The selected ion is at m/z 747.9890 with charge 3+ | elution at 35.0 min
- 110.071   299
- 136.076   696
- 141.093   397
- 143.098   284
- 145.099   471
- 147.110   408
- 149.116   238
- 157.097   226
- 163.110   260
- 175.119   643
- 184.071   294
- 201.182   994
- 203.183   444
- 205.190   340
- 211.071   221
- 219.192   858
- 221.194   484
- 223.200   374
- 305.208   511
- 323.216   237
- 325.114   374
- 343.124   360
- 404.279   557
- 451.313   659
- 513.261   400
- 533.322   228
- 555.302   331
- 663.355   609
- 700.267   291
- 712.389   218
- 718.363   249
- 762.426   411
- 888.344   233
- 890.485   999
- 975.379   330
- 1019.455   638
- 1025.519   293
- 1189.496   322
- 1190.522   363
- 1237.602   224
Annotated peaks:
- 136.076: Imm-Y
- 175.119: y1
- 305.208: tag ion
- 555.302: b2
- 700.267: y5
- 718.363: b3
- 888.344: y7
- 975.379: y8
- 1019.455: b6
Proposed sequence: [iTRAQ8plex]-SYYEGDFTSSTSYC[Carbamidomethyl]DR
Match confidence: very likely
Also possible: nothing close
PTMs: an iTRAQ 8-plex tag on the N-terminus and carbamidomethylation on C14; Theoretical neutral mass: 2240.9475 Da; Mass error: -1.0 ppm; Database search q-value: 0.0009; Measured neutral mass: 2240.945 Da; Specificity: one end was not made by the enzyme

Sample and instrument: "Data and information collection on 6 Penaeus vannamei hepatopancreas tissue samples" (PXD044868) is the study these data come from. The sample derives from Penaeus vannamei. The proteins were cleaved with trypsin. MS used: Q Exactive HF.